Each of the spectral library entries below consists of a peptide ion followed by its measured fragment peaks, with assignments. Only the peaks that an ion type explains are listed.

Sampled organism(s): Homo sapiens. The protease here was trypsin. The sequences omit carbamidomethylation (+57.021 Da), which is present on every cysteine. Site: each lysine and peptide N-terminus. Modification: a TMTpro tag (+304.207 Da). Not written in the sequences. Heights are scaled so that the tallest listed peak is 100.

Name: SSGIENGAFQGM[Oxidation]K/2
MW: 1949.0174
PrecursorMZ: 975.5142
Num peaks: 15
305.213 100 whole tag
364.251 21 a1
392.246 73 b1
451.319 97 y1
479.278 26 b2
508.303 17 a3
536.299 61 b3
621.389 80 a4
649.384 35 b4
778.424 42 b5
892.466 22 b6
930.498 20 y5
949.490 35 b7
1020.528 42 b8
1172.602 16 y8
Confidence in the match: 0.99

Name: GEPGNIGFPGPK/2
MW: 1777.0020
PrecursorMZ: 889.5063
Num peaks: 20
269.123 5 internal PGN
305.213 17 whole tag
362.235 12 b1
382.207 3 internal PGNI
451.319 7 y1
463.281 13 a2
491.277 39 b2
548.371 28 y2
605.392 11 y3
645.354 4 b4
702.445 100 y4
731.397 4 a5
759.394 22 b5
844.481 8 a6
872.477 13 b6
906.534 11 y6
929.499 23 b7
1048.573 16 a8
1076.567 16 b8
1287.738 5 y10
Confidence in the match: 0.99

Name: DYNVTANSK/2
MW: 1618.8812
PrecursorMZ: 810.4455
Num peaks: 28
305.213 17 whole tag
420.240 64 b1
451.318 27 y1
538.351 28 y2
555.309 10 a2
583.303 22 b2
635.366 8 y3-NH3
652.393 31 y3
669.353 15 a3
697.346 100 b3
706.408 4 y4-NH3
723.430 21 y4
768.420 22 a4
796.414 45 b4
807.458 4 y5-NH3
824.477 38 y5
879.451 16 b5-H2O
897.461 28 b5
923.547 9 y6
940.505 6 a6
950.487 12 b6-H2O
968.498 14 b6
1037.589 7 y7
1082.539 15 b7
1169.575 5 b8
1170.578 6 b8 13C
1200.648 8 y8
1201.648 9 y8 13C
Confidence in the match: 0.99

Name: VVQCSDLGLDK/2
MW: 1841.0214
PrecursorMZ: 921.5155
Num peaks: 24
305.214 59 whole tag
376.287 53 a1
404.282 100 b1
451.319 49 y1
475.354 6 a2
503.351 39 b2
566.346 27 y2
631.408 19 b3
679.429 22 y3
736.452 40 y4
763.444 8 a4
791.442 10 b4
849.535 30 y5
947.533 7 y6-NH3
964.563 7 y6
993.498 48 b6
1051.593 12 y7
1106.580 15 b7
1163.602 21 b8
1211.627 12 y8
1322.658 9 y9-NH3
1391.710 16 b10
1392.710 19 b10 13C
1438.748 16 y10
Confidence in the match: 0.99

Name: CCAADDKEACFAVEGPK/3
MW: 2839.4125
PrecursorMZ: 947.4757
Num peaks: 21
305.213 65 whole tag
437.248 11 a1
451.319 52 y1
465.244 33 b1
548.371 69 y2
605.393 100 y3
625.274 12 b2
696.312 19 b3
716.424 23 y4-H2O
734.435 46 y4
748.419 12 internal DKEA
767.348 28 b4
793.415 25 internal KEAC
833.503 31 y5
882.375 36 b5
904.542 17 y6
905.543 18 y6 13C
997.402 55 b6
1282.679 10 y9
1558.743 11 b8
1559.755 12 b8 13C
Confidence in the match: 0.99